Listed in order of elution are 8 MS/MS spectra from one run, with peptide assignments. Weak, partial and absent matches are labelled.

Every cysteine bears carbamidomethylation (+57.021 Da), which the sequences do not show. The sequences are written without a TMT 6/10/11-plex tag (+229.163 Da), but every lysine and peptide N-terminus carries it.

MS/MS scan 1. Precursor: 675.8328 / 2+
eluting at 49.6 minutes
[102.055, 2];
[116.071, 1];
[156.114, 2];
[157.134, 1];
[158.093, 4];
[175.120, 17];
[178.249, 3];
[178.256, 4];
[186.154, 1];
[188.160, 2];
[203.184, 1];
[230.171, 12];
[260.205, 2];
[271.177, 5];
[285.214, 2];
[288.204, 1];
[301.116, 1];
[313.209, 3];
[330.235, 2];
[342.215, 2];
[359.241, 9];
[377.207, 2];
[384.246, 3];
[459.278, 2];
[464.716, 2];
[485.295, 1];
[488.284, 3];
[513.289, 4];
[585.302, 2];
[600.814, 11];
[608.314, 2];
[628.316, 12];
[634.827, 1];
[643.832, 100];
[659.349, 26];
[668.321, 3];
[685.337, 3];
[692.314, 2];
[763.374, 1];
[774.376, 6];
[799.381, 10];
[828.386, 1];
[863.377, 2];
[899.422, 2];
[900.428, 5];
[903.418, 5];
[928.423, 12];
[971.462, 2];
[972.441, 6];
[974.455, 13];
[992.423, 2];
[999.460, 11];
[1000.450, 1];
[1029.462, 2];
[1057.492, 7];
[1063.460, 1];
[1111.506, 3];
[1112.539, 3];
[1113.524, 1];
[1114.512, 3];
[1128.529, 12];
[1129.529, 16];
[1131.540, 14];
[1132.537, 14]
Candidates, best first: {"M[+15.9949]AEN[+0.9840]GNEALR": "high"}
Ions assigned: 175.12 [y1 +R]; 288.20 [y2 +L]; 359.24 [y3 +A]; 488.28 [y4 +E]; 659.35 [y6 +GN]; 774.38 [y7 +N[+0.9840]]; 903.42 [y8 +E]; 974.46 [y9 +A]; 377.21 [b1 +M[+15.9949]]; 692.31 [b4 +AEN[+0.9840]]; 863.38 [b6 +GN]; 992.42 [b7 +E]; 1063.46 [b8 +A]; 158.09 [y1-NH3]; 271.18 [y2-NH3]; 342.22 [y3-NH3]; 585.30 [y5-NH3]; 384.25 [b2-CH4SO]; 513.29 [b3-CH4SO]; 628.32 [b4-CH4SO]; 685.34 [b5-CH4SO]; 799.38 [b6-CH4SO]; 928.42 [b7-CH4SO]; 999.46 [b8-CH4SO]; 1112.54 [b9-CH4SO]; 643.83 [precursor-CH4SO(2+)]; 301.12 [GNE internal]; 102.06 [E immonium]; 230.17 [tag ion]

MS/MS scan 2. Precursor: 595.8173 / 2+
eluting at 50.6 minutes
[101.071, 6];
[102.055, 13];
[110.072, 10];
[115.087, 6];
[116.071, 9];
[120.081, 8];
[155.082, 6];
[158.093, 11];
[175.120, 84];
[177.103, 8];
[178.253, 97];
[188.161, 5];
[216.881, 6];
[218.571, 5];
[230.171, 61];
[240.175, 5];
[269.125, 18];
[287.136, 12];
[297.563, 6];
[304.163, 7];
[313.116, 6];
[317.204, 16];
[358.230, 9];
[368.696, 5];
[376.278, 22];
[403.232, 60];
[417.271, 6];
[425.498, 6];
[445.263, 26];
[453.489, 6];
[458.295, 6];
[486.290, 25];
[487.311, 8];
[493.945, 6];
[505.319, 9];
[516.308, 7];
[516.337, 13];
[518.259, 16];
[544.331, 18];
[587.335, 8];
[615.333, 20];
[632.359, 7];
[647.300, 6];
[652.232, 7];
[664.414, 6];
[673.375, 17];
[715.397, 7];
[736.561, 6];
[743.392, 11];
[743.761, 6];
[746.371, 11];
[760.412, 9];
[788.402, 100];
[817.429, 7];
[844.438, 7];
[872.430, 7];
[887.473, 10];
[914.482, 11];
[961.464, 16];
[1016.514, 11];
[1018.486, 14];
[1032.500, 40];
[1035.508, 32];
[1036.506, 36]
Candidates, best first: {"SQVEDVER": "high"}
Ions assigned: 175.12 [y1 +R]; 304.16 [y2 +E]; 403.23 [y3 +V]; 518.26 [y4 +D]; 647.30 [y5 +E]; 746.37 [y6 +V]; 317.20 [b1 +S]; 445.26 [b2 +Q]; 544.33 [b3 +V]; 673.38 [b4 +E]; 788.40 [b5 +D]; 887.47 [b6 +V]; 1016.51 [b7 +E]; 158.09 [y1-NH3]; 287.14 [y2-NH3]; 417.27 [a2]; 516.34 [a3]; 760.41 [a5]; 101.07 [Q immonium]; 102.06 [E immonium]; 230.17 [tag ion]

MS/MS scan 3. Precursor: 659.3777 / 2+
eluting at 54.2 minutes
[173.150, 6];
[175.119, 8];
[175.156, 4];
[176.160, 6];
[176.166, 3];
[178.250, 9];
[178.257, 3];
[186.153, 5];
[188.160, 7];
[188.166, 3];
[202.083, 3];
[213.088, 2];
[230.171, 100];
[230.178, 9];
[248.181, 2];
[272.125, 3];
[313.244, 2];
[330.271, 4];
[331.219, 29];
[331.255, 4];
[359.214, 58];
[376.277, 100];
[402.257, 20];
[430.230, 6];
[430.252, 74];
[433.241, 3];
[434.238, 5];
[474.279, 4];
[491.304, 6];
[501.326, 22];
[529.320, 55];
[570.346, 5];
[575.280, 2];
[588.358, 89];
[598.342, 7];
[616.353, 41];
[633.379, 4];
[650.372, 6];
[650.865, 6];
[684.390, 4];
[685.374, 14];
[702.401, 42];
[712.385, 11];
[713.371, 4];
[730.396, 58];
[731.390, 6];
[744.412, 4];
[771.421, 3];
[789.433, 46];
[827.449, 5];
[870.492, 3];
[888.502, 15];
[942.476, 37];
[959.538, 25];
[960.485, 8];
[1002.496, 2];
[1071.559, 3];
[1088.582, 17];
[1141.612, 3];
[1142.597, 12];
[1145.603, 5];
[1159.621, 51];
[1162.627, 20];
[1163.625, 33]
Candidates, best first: {"Q[+0.9840]AVSNPDK": "high"}
Ions assigned: 376.28 [y1 +K]; 491.30 [y2 +D]; 588.36 [y3 +P]; 702.40 [y4 +N]; 789.43 [y5 +S]; 888.50 [y6 +V]; 959.54 [y7 +A]; 359.21 [b1 +Q[+0.9840]]; 430.25 [b2 +A]; 529.32 [b3 +V]; 616.35 [b4 +S]; 730.40 [b5 +N]; 827.45 [b6 +P]; 942.48 [b7 +D]; 474.28 [y2-NH3]; 570.35 [y3-H2O]; 684.39 [y4-H2O]; 685.37 [y4-NH3]; 771.42 [y5-H2O]; 870.49 [y6-H2O]; 598.34 [b4-H2O]; 712.39 [b5-H2O]; 713.37 [b5-NH3]; 331.22 [a1]; 402.26 [a2]; 501.33 [a3]; 650.37 [precursor-H2O(2+)]; 650.87 [precursor-NH3(2+)]; 202.08 [SN internal]; 213.09 [PD internal]; 230.17 [tag ion]

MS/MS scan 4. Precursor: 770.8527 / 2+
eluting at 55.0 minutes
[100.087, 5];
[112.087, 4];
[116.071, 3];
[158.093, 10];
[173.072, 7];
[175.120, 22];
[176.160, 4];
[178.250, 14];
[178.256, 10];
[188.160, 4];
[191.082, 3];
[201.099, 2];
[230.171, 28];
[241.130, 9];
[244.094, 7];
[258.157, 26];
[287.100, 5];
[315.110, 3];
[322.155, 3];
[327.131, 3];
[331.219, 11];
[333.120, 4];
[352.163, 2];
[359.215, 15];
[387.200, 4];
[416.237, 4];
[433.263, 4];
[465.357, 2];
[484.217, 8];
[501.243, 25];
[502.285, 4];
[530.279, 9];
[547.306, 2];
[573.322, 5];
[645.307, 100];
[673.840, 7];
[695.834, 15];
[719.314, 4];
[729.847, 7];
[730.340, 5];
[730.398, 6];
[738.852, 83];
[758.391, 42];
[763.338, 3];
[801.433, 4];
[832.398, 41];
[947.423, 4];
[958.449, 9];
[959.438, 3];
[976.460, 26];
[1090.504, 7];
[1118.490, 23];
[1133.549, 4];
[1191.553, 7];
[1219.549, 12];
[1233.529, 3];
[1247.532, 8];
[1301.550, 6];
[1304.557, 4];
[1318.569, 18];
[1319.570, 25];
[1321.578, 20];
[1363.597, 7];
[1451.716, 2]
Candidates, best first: {"EGNDLW[+31.9898]NEM[+15.9949]R": "fairly high"}
Ions assigned: 175.12 [y1 +R]; 322.16 [y2 +M[+15.9949]]; 359.22 [b1 +E]; 416.24 [b2 +G]; 530.28 [b3 +N]; 645.31 [b4 +D]; 758.39 [b5 +L]; 976.46 [b6 +W[+31.9898]]; 1090.50 [b7 +N]; 1219.55 [b8 +E]; 158.09 [y1-NH3]; 258.16 [y2-CH4SO]; 387.20 [y3-CH4SO]; 501.24 [y4-CH4SO]; 719.31 [y5-CH4SO]; 832.40 [y6-CH4SO]; 947.42 [y7-CH4SO]; 1118.49 [y9-CH4SO]; 958.45 [b6-H2O]; 959.44 [b6-NH3]; 331.22 [a1]; 502.29 [a3]; 730.40 [a5]; 1191.55 [a8]; 738.85 [precursor-CH4SO(2+)]; 287.10 [GND internal]; 112.09 [R-NH3 immonium]; 230.17 [tag ion]

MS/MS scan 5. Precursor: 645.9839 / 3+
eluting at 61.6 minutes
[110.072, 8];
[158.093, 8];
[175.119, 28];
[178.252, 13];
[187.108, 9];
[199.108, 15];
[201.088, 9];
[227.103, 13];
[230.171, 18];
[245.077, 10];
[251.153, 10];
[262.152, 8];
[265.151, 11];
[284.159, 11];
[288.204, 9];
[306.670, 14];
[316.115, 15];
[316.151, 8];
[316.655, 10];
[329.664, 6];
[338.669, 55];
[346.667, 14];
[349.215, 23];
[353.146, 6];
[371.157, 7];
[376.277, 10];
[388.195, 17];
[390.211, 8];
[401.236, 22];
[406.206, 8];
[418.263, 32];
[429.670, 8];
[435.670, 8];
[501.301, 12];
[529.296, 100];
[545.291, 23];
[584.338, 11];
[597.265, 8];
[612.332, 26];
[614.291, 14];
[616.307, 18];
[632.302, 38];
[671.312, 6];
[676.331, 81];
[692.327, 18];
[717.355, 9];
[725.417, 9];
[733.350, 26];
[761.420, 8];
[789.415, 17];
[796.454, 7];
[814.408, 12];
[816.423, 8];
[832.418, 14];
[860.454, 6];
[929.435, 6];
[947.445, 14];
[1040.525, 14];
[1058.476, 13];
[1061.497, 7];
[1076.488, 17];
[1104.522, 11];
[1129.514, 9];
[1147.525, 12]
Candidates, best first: {"GNQM[+15.9949]IAEDVTP[+15.9949]EQSR": "medium"}
Ions assigned: 175.12 [y1 +R]; 262.15 [y2 +S]; 390.21 [y3 +Q]; 632.30 [y5 +P[+15.9949]E]; 316.66 [y5(2+)]; 733.35 [y6 +T]; 832.42 [y7 +V]; 947.45 [y8 +D]; 1076.49 [y9 +E]; 1147.53 [y10 +A]; 401.24 [b2 +GN]; 529.30 [b3 +Q]; 676.33 [b4 +M[+15.9949]]; 789.42 [b5 +I]; 860.45 [b6 +A]; 1104.52 [b8 +ED]; 158.09 [y1-NH3]; 614.29 [y5-H2O]; 814.41 [y7-H2O]; 929.44 [y8-H2O]; 1058.48 [y9-H2O]; 1129.51 [y10-H2O]; 612.33 [b4-CH4SO]; 725.42 [b5-CH4SO]; 796.45 [b6-CH4SO]; 1040.53 [b8-CH4SO]; 501.30 [a3]; 761.42 [a5]; 201.09 [AE internal]; 245.08 [ED internal]; 316.12 [AED internal]; 316.15 [DVT internal]; 353.15 [P[+15.9949]EQ-H2O internal]; 371.16 [P[+15.9949]EQ internal]; 230.17 [tag ion]

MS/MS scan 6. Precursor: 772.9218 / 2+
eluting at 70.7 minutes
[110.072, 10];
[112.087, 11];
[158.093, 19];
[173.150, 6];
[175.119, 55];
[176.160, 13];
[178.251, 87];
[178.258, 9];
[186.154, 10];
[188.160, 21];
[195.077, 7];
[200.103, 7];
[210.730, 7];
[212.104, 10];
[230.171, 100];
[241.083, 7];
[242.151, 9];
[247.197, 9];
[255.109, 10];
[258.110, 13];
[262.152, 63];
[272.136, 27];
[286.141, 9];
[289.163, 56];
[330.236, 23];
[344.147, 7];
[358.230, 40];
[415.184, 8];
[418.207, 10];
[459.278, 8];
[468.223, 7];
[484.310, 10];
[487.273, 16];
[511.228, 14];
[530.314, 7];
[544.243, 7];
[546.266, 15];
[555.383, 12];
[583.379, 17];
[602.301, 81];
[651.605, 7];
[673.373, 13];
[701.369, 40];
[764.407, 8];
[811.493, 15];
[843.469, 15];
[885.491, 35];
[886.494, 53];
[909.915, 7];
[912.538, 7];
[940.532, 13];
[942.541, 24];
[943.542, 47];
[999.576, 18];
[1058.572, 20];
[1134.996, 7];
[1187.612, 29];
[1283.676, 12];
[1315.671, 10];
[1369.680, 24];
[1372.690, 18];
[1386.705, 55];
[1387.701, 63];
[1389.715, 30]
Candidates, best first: {"QEDVALIQENR with an M+1 precursor": "high"}
Ions assigned: 175.12 [y1 +R]; 289.16 [y2 +N]; 418.21 [y3 +E]; 546.27 [y4 +Q]; 843.47 [y7 +ALI]; 942.54 [y8 +V]; 358.23 [b1 +Q]; 487.27 [b2 +E]; 602.30 [b3 +D]; 701.37 [b4 +V]; 885.49 [b6 +AL]; 158.09 [y1-NH3]; 272.14 [y2-NH3]; 330.24 [a1]; 459.28 [a2]; 673.37 [a4]; 286.14 [DVA internal]; 344.15 [EDV internal]; 415.18 [EDVA internal]; 112.09 [R-NH3 immonium]; 230.17 [tag ion]; 886.49 [b6 iso1]; 943.54 [y8 iso1]

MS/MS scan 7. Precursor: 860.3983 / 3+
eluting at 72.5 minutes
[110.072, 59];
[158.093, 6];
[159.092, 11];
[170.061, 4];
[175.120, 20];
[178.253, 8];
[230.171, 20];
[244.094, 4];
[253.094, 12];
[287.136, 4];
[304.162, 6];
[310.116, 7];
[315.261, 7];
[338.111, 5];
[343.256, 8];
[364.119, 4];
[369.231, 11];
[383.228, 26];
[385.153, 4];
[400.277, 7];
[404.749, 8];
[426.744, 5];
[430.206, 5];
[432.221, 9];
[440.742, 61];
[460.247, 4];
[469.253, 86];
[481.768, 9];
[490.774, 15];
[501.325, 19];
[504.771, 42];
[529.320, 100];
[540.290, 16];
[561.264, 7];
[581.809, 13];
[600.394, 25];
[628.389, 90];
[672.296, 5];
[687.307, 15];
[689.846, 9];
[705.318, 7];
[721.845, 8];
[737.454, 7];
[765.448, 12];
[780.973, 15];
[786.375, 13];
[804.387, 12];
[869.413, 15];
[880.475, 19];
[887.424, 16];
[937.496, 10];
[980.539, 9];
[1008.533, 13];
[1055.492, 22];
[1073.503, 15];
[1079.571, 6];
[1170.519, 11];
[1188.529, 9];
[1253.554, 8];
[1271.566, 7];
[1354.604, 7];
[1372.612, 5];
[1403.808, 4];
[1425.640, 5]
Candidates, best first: {"IGEVHDGAATM[+15.9949]DWM[+31.9898]VQEQER": "low", "IGEVHDGAATM[+15.9949]DW[+31.9898]MVQEQER": "very low"}
The doubt is over which residue is modified.
Ions assigned (best match): 175.12 [y1 +R]; 304.16 [y2 +E]; 432.22 [y3 +Q]; 561.26 [y4 +E]; 343.26 [b1 +I]; 400.28 [b2 +G]; 529.32 [b3 +E]; 628.39 [b4 +V]; 765.45 [b5 +H]; 383.23 [b5(2+)]; 880.48 [b6 +D]; 440.74 [b6(2+)]; 937.50 [b7 +G]; 469.25 [b7(2+)]; 1008.53 [b8 +A]; 504.77 [b8(2+)]; 1079.57 [b9 +A]; 540.29 [b9(2+)]; 721.85 [b12(2+) +TM[+15.9949]D]; 158.09 [y1-NH3]; 287.14 [y2-NH3]; 672.30 [y5-NH3]; 460.25 [b7-H2O(2+)]; 581.81 [b10-H2O(2+)]; 315.26 [a1]; 501.33 [a3]; 600.39 [a4]; 737.45 [a5]; 980.54 [a8]; 244.09 [DGA internal]; 253.09 [HD internal]; 310.12 [HDG internal]; 364.12 [TM[+15.9949]D internal]; 110.07 [H immonium]; 159.09 [W immonium]; 230.17 [tag ion]

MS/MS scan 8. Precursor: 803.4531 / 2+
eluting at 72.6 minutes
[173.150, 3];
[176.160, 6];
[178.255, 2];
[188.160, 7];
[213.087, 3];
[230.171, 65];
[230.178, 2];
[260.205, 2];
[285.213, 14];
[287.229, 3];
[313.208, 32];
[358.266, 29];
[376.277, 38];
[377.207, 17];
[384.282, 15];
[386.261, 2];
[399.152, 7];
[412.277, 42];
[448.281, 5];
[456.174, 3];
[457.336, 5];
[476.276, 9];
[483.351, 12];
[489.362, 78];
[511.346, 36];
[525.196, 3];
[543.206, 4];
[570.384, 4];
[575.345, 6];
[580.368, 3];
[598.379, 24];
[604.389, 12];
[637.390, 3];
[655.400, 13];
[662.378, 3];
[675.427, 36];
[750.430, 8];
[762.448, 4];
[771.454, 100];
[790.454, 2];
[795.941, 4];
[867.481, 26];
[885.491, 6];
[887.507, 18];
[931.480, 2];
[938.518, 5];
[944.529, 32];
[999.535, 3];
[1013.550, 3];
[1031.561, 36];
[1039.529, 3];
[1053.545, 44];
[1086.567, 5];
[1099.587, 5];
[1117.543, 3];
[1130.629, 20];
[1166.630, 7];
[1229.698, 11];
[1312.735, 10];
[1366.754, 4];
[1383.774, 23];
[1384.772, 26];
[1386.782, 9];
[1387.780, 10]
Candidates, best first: {"M[+15.9949]VVSGPDADIK": "high"}
Ions assigned: 376.28 [y1 +K]; 489.36 [y2 +I]; 604.39 [y3 +D]; 675.43 [y4 +A]; 790.45 [y5 +D]; 887.51 [y6 +P]; 944.53 [y7 +G]; 1031.56 [y8 +S]; 1130.63 [y9 +V]; 1229.70 [y10 +V]; 377.21 [b1 +M[+15.9949]]; 476.28 [b2 +V]; 575.35 [b3 +V]; 662.38 [b4 +S]; 931.48 [b7 +GPD]; 1117.54 [b9 +AD]; 358.27 [y1-H2O]; 1013.55 [y8-H2O]; 412.28 [b2-CH4SO]; 511.35 [b3-CH4SO]; 598.38 [b4-CH4SO]; 655.40 [b5-CH4SO]; 867.48 [b7-CH4SO]; 938.52 [b8-CH4SO]; 1053.55 [b9-CH4SO]; 1166.63 [b10-CH4SO]; 448.28 [a2]; 771.45 [precursor-CH4SO(2+)]; 399.15 [PDAD internal]; 230.17 [tag ion]

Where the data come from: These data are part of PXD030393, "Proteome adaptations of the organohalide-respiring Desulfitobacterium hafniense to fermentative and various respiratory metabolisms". This one is from Desulfitobacterium hafniense DCB-2. Experimental condition: strain: DCB-2; material: cells; extract: OFF-Gel peptide fraction; fraction: 01. The peptides result from digestion with trypsin. Instrument and fragmentation method: Orbitrap Fusion Lumos, HCD.